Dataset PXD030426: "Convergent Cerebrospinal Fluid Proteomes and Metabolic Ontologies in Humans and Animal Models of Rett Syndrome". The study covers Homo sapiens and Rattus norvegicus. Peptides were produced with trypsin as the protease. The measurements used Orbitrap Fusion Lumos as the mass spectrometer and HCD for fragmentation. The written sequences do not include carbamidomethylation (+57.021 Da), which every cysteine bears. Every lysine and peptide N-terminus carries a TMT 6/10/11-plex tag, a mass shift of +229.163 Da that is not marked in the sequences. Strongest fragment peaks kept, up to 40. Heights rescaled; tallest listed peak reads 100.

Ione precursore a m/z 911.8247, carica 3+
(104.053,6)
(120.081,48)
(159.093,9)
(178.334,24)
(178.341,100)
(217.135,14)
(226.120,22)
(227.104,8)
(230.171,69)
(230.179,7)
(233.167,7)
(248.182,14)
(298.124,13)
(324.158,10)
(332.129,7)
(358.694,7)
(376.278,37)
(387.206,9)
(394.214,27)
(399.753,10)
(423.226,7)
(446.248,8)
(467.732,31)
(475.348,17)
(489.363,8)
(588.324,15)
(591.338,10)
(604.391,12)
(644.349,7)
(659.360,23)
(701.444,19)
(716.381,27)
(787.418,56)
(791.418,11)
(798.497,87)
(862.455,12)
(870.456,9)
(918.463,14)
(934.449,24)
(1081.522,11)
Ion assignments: y1 = 376.278, y2 = 475.348, y3 = 604.391, y4 = 701.444, y5 = 798.497, y5²⁺ = 399.753, b4 = 588.324, b5 = 659.360, b6 = 716.381, b7 = 787.418, b8 = 934.449, b9 = 1081.522, b8-CH4SO = 870.456, int. PE = 227.104, int. PPE = 324.158, int. PPEV = 423.226, immonium M = 104.053, immonium F = 120.081, intact tag = 230.171
Best candidate: GTEAAGAM[+15.9949]FLEAIPMSIPPEVK
How sure: 95%
Theoretical neutral mass: 2732.4535 Da
Precursor error: -0.4 ppm
Matched intensity: 58%
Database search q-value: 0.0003
Protein: Alpha-1-antitrypsin (SERPINA1, P01009)
Precursor neutral mass: 2732.452 Da
Residues the ladder does not order: G1-A4, L10-I17